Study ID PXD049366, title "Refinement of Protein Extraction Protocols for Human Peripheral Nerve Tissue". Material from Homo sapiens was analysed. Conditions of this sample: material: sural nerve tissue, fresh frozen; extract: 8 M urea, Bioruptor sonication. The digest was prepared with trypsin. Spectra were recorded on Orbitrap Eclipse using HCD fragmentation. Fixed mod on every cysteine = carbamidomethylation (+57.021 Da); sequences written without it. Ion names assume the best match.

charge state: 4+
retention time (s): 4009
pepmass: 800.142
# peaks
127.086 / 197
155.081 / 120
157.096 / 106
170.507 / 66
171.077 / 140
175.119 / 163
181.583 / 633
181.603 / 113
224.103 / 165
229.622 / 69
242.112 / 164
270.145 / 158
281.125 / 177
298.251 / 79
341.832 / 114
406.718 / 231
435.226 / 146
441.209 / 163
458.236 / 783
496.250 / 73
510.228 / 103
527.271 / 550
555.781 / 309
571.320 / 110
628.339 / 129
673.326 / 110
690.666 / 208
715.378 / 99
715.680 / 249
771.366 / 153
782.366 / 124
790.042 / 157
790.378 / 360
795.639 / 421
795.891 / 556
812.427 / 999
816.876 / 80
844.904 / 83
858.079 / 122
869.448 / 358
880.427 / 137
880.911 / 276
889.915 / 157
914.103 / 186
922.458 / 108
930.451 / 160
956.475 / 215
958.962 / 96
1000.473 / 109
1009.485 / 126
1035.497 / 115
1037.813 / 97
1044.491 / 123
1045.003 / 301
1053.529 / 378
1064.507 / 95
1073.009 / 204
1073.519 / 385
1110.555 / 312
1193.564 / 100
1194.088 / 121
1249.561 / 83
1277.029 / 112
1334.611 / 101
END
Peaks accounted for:
y1 +R	175.119
y4 +PGE	458.236
y4++	229.622
y5 +L	571.320
y6 +G	628.339
y7 +S	715.378
y8 +P	812.427
y8++	406.718
y9 +G	869.448
y9++	435.226
y10 +S	956.475
y11 +P	1053.529
y11++	527.271
y12 +G	1110.555
y12++	555.781
b2 +GP	155.081
b3 +S	242.112
b19++	844.904
b20++ +A	880.427
b24++	1044.491
b25++ +G	1073.009
b28++ +PSG	1193.564
y4-NH3	441.209
b3-H2O	224.103
b4-H2O	281.125
b23-NH3++	1000.473
b24-H2O++	1035.497
b25-NH3++	1064.507
a2	127.086
p-H2O++++	795.639
p-NH3++++	795.891
internal GV	157.096
internal P[Oxidation]G	171.077
internal P[Oxidation]GV	270.145
b25++ isotope	1073.519
Putative IDs: {"GPSGPP[Oxidation]GPDGNKGEP[Oxidation]GVVGAVGTAGPSGPSGLPGER": "very low, 30%", "anything else": "moderate, 70%"}
Precursor neutral mass: 3196.539 Da